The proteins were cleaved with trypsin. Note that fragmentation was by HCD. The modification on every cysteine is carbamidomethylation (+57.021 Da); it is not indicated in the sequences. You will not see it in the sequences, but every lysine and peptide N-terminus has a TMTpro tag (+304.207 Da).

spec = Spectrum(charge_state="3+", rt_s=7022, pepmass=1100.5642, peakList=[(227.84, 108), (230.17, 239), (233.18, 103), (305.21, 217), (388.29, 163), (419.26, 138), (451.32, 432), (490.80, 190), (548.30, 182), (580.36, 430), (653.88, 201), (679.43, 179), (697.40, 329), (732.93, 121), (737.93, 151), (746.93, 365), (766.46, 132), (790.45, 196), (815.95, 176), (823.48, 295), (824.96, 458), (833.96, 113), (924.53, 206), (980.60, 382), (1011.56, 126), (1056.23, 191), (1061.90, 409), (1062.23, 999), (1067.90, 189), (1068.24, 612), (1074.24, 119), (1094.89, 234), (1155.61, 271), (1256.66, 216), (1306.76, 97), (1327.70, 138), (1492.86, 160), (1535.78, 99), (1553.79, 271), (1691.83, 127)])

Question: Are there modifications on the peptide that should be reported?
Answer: Yes, namely phosphorylation on S10.

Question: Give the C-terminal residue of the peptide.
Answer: It is lysine (K).

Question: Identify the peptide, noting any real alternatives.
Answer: NEKPTQSVSS(ph)PEATSGSTGSVEK - 98%

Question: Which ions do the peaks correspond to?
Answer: 451.32 = y1+, 580.36 = y2+, 679.43 = y3+, 766.46 = y4+, 823.48 = y5+, 924.53 = y6+, 1011.56 = y7+, 1155.61 = y9+, 1256.66 = y10+, 1327.70 = y11+, 1553.79 = y13+, 419.26 = b1+, 548.30 = b2+, 980.60 = b3+, 490.80 = b3++, 1306.76 = b6+, 653.88 = b6++, 697.40 = b7++, 1492.86 = b8+, 746.93 = b8++, 790.45 = b9++, 1535.78 = y13-H2O+, 737.93 = b8-H2O++, 824.96 = b10-H3PO4++, 1067.90 = parent-H3PO4+++, 1094.89 = parent-NH3+++, 305.21 = intact tag, 1068.24 = parent-H3PO4+++ M+1